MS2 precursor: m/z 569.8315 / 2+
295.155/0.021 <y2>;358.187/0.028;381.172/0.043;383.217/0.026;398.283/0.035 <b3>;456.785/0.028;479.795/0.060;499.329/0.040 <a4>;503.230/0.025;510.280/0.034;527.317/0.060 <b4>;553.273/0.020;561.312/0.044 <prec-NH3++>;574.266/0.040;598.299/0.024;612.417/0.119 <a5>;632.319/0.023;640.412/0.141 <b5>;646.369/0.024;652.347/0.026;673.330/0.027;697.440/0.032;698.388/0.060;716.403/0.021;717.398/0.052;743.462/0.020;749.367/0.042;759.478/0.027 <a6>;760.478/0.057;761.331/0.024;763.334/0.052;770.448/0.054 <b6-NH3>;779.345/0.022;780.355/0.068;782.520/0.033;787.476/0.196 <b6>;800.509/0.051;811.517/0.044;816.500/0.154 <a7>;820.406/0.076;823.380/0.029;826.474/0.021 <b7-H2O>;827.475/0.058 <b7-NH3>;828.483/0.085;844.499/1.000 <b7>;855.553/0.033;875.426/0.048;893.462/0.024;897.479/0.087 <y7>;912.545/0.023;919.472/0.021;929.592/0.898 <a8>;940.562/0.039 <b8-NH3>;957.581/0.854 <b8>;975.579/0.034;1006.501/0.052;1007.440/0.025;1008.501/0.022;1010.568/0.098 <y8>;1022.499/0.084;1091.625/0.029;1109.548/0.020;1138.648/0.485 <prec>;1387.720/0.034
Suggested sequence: KLREIFGLY
Probability: 99%
Formula: C55H87N13O13
Mass error: -5.4 ppm
Bonds covered: 8 of 8
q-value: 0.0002
From protein: Small COPII coat GTPase SAR1A (SAR1A, Q9NR31)
Protein positions: 146-154
Observed mass: 1137.648 Da

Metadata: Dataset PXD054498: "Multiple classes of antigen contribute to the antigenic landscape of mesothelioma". The sample material stems from Homo sapiens. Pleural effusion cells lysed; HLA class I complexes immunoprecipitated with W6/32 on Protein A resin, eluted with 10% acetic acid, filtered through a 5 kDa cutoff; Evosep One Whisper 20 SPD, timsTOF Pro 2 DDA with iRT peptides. Sample details: material: pleural effusion cells; clinical group: epithelioid malignant pleural mesothelioma; extract: HLA class I peptides (W6/32 immunoprecipitation). The peptides were not produced by a protease digestion step. Acquired on Bruker Daltonics timsTOF series.